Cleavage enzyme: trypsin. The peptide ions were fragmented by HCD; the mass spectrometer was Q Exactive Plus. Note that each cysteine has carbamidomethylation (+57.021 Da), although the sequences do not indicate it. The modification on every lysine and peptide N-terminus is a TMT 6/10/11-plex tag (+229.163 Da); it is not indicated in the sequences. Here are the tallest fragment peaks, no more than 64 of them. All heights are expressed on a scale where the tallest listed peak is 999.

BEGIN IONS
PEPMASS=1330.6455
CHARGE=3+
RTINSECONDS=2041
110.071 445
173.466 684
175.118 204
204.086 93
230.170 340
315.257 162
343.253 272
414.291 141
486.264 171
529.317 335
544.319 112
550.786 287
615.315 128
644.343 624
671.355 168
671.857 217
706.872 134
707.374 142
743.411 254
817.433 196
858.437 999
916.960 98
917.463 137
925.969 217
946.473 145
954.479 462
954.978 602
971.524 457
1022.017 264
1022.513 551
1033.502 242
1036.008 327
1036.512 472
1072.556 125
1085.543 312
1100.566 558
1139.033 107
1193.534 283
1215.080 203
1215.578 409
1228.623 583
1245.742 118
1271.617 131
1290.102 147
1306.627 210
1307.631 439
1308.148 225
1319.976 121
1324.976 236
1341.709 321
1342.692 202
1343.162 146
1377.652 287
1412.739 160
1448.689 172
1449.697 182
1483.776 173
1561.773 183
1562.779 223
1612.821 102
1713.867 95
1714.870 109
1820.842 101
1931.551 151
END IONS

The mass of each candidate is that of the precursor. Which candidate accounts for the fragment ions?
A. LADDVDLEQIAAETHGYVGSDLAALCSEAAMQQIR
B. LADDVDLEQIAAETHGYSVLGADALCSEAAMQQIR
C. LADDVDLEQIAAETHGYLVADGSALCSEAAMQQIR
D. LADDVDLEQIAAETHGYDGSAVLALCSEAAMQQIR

Which one? A, LADDVDLEQIAAETHGYVGSDLAALCSEAAMQQIR. b and y ion matches: 32 for A, 28 for B, 27 for C and 27 for D.

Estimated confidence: 0.99
Labelled peaks: 110.07 = imm H | 175.12 = y1 | 230.17 = whole tag | 315.26 = a1 | 343.25 = b1 | 414.29 = b2 | 529.32 = b3 | 544.32 = y4 | 644.34 = b4 | 743.41 = b5 | 817.43 = y7 | 858.44 = b6 | 916.96 = b15-H2O++ | 917.46 = b15-NH3++ | 925.97 = b15++ | 946.47 = y8 | 954.48 = b16++ | 954.98 = b16++ 13C | 971.52 = b7 | 1033.50 = y9 | 1036.01 = b17++ | 1036.51 = b17++ 13C | 1085.54 = b18++ | 1100.57 = b8 | 1139.03 = y21++ | 1193.53 = y10 | 1215.08 = b21++ | 1215.58 = b21++ 13C | 1228.62 = b9 | 1271.62 = b22++ | 1306.63 = y11 | 1324.98 = p-NH3+++ | 1341.71 = b10 | 1377.65 = y12 | 1412.74 = b11 | 1448.69 = y13 | 1449.70 = y13 13C | 1483.78 = b12 | 1561.77 = y14 | 1562.78 = y14 13C | 1612.82 = b13 | 1713.87 = b14 | 1714.87 = b14 13C | 1820.84 = y17